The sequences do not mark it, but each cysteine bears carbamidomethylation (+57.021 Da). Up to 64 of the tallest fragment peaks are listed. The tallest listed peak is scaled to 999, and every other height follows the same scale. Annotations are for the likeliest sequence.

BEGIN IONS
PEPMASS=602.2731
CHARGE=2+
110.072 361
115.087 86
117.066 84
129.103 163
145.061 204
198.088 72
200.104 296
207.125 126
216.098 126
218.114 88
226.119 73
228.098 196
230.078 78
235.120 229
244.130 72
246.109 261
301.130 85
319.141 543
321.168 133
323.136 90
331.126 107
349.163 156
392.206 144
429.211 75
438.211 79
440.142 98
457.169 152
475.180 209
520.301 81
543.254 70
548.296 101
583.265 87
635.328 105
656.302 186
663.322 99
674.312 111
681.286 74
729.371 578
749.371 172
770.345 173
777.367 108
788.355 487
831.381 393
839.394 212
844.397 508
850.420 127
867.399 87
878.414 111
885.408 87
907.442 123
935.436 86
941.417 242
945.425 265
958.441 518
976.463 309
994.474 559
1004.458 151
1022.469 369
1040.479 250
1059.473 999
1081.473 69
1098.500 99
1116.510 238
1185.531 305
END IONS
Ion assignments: 319.14: y2 +HY, 729.37: y7, 844.40: y8 +D, 958.44: y9 +N, 1116.51: y11 +GT, 145.06: b2 +SG, 246.11: b3 +T, 475.18: b5 +ND, 674.31: b7 +KA, 788.36: b9 +GG, 885.41: b10 +P, 1022.47: b11 +H, 301.13: y2-18, 941.42: y9-17, 1098.50: y11-18, 228.10: b3-18, 457.17: b5-18, 656.30: b7-18, 770.35: b9-18, 867.40: b10-18, 1004.46: b11-18, 117.07: a2, 218.11: a3, 994.47: a11, 198.09: int. TN-18, 207.13: int. PH-28, 216.10: int. TN, 230.08: int. ND, 235.12: int. PH, 244.13: int. DK, 331.13: int. TND, 349.16: int. GGPH, 429.21: int. NDKA, 110.07: imm(H)
Plausible peptides: {"SGTNDKAGGPHY": "99%"}
Calculated mass: 1202.5316 Da
Error: +0.0 ppm
Matched intensity: 59%
Bond coverage: 9 of 11
Organism: Caenorhabditis elegans
Observed mass: 1202.532 Da
Order taken from the database: K6-A7

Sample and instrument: This sample is of Caenorhabditis elegans origin. Experimental condition: strain: syp-4::ha(ie29); gfp::cosa-1(meIs8); genotype: HA-tagged SYP-4, GFP-tagged COSA-1; material: meiotic nuclei from germline; time: young adult (48 hours after L1); medium: peptone-enriched nematode growth medium with E. coli OP50; treatment: bait: anti-HA antibody (SYP-4::HA); extract: anti-HA immunoprecipitation, in-gel digestion. Peptides were generated by digestion with chymotrypsin.